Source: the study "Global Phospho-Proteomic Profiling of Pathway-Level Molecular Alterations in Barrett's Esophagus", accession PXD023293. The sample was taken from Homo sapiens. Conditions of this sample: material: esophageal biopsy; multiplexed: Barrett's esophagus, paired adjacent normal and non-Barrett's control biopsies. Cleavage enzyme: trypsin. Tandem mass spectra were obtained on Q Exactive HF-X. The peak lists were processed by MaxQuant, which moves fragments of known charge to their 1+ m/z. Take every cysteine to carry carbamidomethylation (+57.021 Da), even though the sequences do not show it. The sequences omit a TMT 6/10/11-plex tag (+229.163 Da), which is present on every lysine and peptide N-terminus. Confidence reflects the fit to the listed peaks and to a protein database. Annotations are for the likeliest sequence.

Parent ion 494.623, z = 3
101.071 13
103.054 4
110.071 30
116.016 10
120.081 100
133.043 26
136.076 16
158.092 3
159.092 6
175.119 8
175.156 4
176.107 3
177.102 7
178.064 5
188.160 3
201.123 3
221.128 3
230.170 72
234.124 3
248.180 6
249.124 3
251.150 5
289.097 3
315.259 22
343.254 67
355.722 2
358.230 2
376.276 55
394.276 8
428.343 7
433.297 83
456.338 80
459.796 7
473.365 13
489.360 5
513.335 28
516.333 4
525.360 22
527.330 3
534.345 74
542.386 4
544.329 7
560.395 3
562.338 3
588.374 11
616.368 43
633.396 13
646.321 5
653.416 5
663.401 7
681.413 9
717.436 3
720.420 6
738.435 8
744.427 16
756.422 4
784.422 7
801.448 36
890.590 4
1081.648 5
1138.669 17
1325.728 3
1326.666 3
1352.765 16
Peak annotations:
* 376.28 = y1 +K
* 433.30 = y2 +G
* 534.35 = y3 +T
* 681.41 = y4 +F
* 738.44 = y5 +G
* 343.25 = b1 +I
* 456.34 = b2 +I
* 616.37 = b3 +C
* 744.43 = b4 +Q
* 801.45 = b5 +G
* 516.33 = y3-H2O
* 663.40 = y4-H2O
* 720.42 = y5-H2O
* 784.42 = b5-NH3
* 315.26 = a1
* 428.34 = a2
* 588.37 = a3
* 221.13 = internal FT-CO
* 249.12 = internal FT
* 289.10 = internal CQ
* 101.07 = immonium Q
* 120.08 = immonium F
* 133.04 = immonium C(cam)
* 230.17 = cleaved tag
Shortlist:
  IICQGFTGK: confident, 99%
Modifications: only the fixed ones
Elemental formula: C61[13C]8H114N14[15N]2O17S
Calculated mass: 1480.8478 Da
Bonds covered: 8 of 8
Source protein: Succinate--CoA ligase [ADP/GDP-forming] subunit alpha, mitochondrial (SUCLG1, P53597)
Taxon: Homo sapiens
Precursor neutral mass: 1480.847 Da